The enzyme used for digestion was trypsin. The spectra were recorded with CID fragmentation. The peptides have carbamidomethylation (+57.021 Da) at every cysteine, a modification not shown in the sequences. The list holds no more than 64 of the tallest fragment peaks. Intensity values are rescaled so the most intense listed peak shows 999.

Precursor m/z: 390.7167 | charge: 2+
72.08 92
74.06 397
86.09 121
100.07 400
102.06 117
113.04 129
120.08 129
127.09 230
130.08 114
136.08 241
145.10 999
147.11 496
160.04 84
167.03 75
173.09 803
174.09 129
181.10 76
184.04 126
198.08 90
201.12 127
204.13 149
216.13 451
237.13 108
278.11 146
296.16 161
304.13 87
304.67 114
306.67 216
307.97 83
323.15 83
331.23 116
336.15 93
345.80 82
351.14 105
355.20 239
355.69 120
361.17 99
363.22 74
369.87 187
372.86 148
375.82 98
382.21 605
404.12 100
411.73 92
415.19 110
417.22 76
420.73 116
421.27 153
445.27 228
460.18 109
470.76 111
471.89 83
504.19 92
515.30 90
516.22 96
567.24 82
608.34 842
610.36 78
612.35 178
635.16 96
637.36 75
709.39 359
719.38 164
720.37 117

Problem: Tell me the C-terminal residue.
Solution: Lysine, symbol K.

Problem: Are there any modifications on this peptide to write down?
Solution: No, there is none to report.

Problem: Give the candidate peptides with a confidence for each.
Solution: ATYNALK (confidence 0.95)

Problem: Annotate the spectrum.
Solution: [(145.10, "a2"), (608.34, "y5"), (173.09, "b2"), (147.11, "y1"), (74.06, "immonium T"), (709.39, "y6"), (136.08, "immonium Y"), (355.20, "y6^2"), (445.27, "y4"), (296.16, "y5-NH3^2"), (86.09, "immonium L/I"), (331.23, "y3"), (304.67, "y5^2"), (336.15, "b3")]

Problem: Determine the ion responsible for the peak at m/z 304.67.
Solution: The signal at m/z 304.67 corresponds to y5^2, namely the last 5 residues (YNALK), charge 2+.

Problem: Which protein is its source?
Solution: Small ribosomal subunit protein uS5 (rpsE, I3R7N9), residues 188 to 194 (not unique: other genes encoding it, 1).

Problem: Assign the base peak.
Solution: Ion: a2. m/z: 145.10. Corresponds to the first 2 residues (AT), charge 1+, minus CO.

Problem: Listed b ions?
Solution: b2 and b3.